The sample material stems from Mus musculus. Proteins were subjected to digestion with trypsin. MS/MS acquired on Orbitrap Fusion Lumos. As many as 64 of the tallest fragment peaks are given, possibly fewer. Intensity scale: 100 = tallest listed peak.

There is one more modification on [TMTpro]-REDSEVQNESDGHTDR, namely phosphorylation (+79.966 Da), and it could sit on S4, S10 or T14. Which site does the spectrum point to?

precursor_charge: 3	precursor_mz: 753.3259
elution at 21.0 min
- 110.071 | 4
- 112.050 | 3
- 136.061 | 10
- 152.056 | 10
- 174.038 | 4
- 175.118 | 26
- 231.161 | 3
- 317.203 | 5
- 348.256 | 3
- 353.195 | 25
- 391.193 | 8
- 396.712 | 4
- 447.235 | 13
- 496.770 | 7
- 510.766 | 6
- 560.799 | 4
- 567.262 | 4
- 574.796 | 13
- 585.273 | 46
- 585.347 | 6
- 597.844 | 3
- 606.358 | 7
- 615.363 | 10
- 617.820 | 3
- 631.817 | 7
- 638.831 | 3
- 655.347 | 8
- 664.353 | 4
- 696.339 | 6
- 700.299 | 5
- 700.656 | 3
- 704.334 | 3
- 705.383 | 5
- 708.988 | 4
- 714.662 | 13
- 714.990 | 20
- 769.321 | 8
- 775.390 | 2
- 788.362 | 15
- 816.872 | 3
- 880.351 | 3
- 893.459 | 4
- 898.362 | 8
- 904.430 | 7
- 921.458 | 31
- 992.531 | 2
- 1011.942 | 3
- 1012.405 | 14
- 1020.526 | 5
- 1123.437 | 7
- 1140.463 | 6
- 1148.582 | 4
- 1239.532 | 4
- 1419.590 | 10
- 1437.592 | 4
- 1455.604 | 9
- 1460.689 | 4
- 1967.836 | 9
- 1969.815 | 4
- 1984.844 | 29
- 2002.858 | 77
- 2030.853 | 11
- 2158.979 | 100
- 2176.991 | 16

A modification at S10 accounts for y3 at 391.193, y5 at 585.273 and y6 at 700.299, whereas one at T14 does not. Looking at b7^2+ at 574.796, b8^2+ at 631.817 and b5 at 921.458, the match is with S10, not with S4. The modification sits at S10, so the peptide is [TMTpro]-REDSEVQNES[Phospho]DGHTDR.

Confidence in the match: confident, 99%
Ions assigned: y1 = 175.118, y3 = 391.193, y5 = 585.273, y6 = 700.299, b1^2+ = 231.161, b3 = 705.383, b3^2+ = 353.195, b4^2+ = 396.712, b5 = 921.458, b6 = 1020.526, b6^2+ = 510.766, b7 = 1148.582, b7^2+ = 574.796, b8^2+ = 631.817, b9^2+ = 696.339, y5-18 = 567.262, y7-98 = 769.321, y8-98 = 898.362, y9-98 = 1012.405, y10-98 = 1140.463, y11-98 = 1239.532, y13-98 = 1455.604, b4-17 = 775.390, b5-17 = 904.430, b10-98 = 1460.689, b11-98^2+ = 788.362, b12-98^2+ = 816.872, a5 = 893.459, a6 = 992.531, imm H = 110.071